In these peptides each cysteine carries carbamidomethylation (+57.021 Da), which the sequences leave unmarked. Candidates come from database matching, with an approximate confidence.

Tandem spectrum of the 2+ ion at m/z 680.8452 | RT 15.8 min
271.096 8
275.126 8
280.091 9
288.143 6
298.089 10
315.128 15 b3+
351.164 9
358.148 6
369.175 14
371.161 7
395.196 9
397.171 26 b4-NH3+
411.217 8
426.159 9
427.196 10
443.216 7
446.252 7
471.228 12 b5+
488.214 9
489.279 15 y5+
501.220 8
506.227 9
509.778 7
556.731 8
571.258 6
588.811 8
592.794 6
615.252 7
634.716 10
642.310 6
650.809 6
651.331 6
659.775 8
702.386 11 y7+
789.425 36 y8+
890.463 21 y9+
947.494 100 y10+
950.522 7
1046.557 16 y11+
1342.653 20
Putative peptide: ANEVGTSNVAATAR
Confidence: probable
Lower-ranked matches: none close
Modifications: none; Elemental formula: C54H93N19O22; Error: +1.2 ppm; Matched intensity: 49%; Cleavages seen: 6 of 13; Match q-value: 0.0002; Taxon: Caulobacter vibrioides; Neutral mass: 1359.676 Da; Order taken from the database: A1-E3, N8-V9, A10-R14

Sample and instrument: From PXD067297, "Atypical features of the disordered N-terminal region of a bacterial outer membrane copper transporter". In terms of species, the sample is from Caulobacter vibrioides NA1000. Conditions of this sample: strain: NA1000; medium: PYE. Proteolysis: trypsin. The measurements were made on timsTOF Pro.